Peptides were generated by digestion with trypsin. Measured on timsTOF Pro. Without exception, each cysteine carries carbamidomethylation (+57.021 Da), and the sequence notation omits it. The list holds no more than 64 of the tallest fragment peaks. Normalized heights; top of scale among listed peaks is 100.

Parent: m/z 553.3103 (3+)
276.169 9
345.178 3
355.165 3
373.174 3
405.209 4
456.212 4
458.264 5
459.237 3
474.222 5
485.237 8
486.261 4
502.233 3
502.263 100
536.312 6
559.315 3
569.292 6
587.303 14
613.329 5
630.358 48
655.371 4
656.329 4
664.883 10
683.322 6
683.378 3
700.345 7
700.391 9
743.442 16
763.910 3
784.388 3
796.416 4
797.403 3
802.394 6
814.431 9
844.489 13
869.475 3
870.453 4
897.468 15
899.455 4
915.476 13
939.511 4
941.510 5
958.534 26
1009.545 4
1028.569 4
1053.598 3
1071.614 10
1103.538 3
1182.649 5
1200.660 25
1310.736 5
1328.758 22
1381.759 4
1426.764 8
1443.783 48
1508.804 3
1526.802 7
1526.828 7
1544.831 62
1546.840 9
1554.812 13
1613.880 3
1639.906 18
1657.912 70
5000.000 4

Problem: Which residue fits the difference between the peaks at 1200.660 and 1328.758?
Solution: Delta = 128.098; match: lysine (K) (residue mass 128.095).

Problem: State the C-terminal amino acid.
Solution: Arginine, i.e. R.

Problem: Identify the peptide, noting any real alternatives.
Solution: LTDKEINTLKPETR - 0.99

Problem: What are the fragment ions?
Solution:
276.169	y2
405.209	y3
502.263	y4
630.358	y5
743.442	y6
844.489	y7
958.534	y8
1071.614	y9
536.312	y9^2
1200.660	y10
1328.758	y11
664.883	y11^2
1443.783	y12
1544.831	y13
458.264	b4
587.303	b5
700.391	b6
814.431	b7
915.476	b8
1028.569	b9
485.237	y4-NH3
613.329	y5-NH3
941.510	y8-NH3
1053.598	y9-H2O
1182.649	y10-H2O
1310.736	y11-H2O
1426.764	y12-NH3
1526.828	y13-H2O
763.910	y13-H2O^2
569.292	b5-H2O
796.416	b7-H2O
797.403	b7-NH3
897.468	b8-H2O
1657.912	precursor
345.178	TDK internal
373.174	DKE internal
474.222	TDKE internal